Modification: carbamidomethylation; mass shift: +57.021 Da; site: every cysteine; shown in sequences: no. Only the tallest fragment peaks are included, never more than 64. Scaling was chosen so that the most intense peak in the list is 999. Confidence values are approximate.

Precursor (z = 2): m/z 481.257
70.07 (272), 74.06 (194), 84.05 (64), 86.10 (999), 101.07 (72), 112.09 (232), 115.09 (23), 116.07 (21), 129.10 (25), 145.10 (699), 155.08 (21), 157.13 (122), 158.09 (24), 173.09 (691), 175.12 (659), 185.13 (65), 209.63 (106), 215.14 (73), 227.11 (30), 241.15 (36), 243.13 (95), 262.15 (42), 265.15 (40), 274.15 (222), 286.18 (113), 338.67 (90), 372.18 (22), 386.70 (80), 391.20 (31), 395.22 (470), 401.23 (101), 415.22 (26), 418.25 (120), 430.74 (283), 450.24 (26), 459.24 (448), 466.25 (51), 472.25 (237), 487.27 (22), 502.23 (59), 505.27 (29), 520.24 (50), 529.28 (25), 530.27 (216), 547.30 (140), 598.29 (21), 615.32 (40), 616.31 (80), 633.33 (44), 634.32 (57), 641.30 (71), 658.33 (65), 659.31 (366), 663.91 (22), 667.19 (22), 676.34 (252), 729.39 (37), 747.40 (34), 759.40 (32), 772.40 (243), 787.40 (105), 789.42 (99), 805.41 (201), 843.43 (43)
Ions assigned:
m/z 175.12: y(1) +R
m/z 418.25: y(3) +SR
m/z 547.30: y(4) +E
m/z 274.15: y(4)^2+
m/z 676.34: y(5) +E
m/z 338.67: y(5)^2+
m/z 789.42: y(6) +I
m/z 395.22: y(6)^2+
m/z 430.74: y(7)^2+ +A
m/z 173.09: b(2) +TA
m/z 286.18: b(3) +I
m/z 415.22: b(4) +E
m/z 787.40: b(7) +ESR
m/z 158.09: y(1)-NH3
m/z 401.23: y(3)-NH3
m/z 529.28: y(4)-H2O
m/z 530.27: y(4)-NH3
m/z 265.15: y(4)-H2O^2+
m/z 658.33: y(5)-H2O
m/z 659.31: y(5)-NH3
m/z 772.40: y(6)-NH3
m/z 386.70: y(6)-NH3^2+
m/z 843.43: y(7)-NH3
m/z 155.08: b(2)-H2O
m/z 74.06: a(1)
m/z 145.10: a(2)
m/z 759.40: a(7)
m/z 472.25: precursor-H2O^2+
m/z 157.13: internal-AI-CO
m/z 185.13: internal-AI
m/z 215.14: internal-IE-CO
m/z 243.13: internal-IE
m/z 372.18: internal-IEE
m/z 502.23: internal-EESR
m/z 84.05: imm E-H2O
m/z 86.10: imm L/I
m/z 112.09: imm R-NH3
Ranked matches:
1. TAIEESRR (prob. 99%)
Modifications: none
Elemental formula: C38H68N14O15
Calculated mass: 960.4989 Da
Bonds covered: 6 of 7
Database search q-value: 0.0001
Source protein: Uncharacterized protein (FUG_LOCUS104012, A0A2H3G4X7)
Organism: Gibberella zeae
Residues the ladder does not order: S6-R7

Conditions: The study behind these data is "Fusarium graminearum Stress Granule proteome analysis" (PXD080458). Material from Fusarium graminearum was analysed. Recorded for this sample: extract: stress granule-enriched fraction. Proteins were digested with trypsin. Spectra were acquired on Q Exactive.